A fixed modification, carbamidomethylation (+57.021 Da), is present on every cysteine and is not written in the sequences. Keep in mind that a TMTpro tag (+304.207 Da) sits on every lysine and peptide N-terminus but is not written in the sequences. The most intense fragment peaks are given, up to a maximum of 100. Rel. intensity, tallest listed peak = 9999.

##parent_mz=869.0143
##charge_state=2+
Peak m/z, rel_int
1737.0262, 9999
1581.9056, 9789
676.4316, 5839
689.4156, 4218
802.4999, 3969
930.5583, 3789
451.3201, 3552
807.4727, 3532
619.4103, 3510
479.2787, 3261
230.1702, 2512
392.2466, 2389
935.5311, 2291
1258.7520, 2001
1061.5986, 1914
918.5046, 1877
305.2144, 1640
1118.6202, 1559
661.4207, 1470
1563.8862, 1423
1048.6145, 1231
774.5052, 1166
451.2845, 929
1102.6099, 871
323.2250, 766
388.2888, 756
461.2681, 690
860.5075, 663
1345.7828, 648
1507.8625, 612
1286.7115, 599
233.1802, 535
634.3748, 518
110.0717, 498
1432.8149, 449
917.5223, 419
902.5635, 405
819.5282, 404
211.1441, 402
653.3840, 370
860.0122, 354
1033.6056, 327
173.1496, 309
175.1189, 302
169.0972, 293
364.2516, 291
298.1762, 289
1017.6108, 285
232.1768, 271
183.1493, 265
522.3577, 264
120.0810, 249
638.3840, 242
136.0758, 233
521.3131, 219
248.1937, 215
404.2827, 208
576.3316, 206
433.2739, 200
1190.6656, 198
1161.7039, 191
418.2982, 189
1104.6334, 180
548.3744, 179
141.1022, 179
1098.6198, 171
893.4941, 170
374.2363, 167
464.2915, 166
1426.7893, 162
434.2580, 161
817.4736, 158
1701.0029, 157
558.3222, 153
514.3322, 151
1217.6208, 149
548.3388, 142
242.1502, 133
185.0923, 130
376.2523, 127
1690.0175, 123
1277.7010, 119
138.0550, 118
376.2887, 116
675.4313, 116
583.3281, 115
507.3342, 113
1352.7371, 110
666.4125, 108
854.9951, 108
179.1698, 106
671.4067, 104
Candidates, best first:
  SSPLIQMGPAK [very strong]
PTMs: only the fixed ones | Molecular formula: C65[13C]14H135N15[15N]4O21S | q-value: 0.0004 | Protein match: 28S ribosomal protein S28, mitochondrial (MRPS28, A0A9F2WJF4) | Location: 67-77 | Precursor neutral mass: 1736.014 Da | Residues the ladder does not order: none
Identified fragments: 1737.0262: prec; 676.4316: y4; 689.4156: b4; 802.4999: b5; 930.5583: b6; 451.3201: y1; 807.4727: y5; 619.4103: y3; 479.2787: b2; 392.2466: b1; 935.5311: y6; 1258.7520: y9; 1061.5986: b7; 918.5046: y6-NH3; 305.2144: whole tag; 1118.6202: b8; 661.4207: a4; 1048.6145: y7; 774.5052: a5; 451.2845: a2; 461.2681: b2-H2O; 860.5075: prec-NH3++; 1345.7828: y10; 1286.7115: b10; 902.5635: a6; 211.1441: int(PL); 860.0122: prec-H2O++; 1033.6056: a7; 169.0972: int(PA); 364.2516: a1; 298.1762: int(SPL); 183.1493: int(PL-CO); 522.3577: y2; 576.3316: b3; 1161.7039: y8; 141.1022: int(PA-CO); 558.3222: b3-H2O; 548.3388: a3; 242.1502: int(IQ); 185.0923: int(SP); 583.3281: int(PLIQM); 671.4067: b4-H2O

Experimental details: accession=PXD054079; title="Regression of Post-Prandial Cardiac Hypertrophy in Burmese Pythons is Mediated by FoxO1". The analysed material came from Python bivittatus. Sample details: material: heart ventricle tissue; mixed: pooled feeding timepoints (TMT multiplex). Proteolysis was carried out with trypsin. The experiment used Q Exactive HF-X as its mass spectrometer. The peak lists were processed by MaxQuant, which moves fragments of known charge to their 1+ m/z.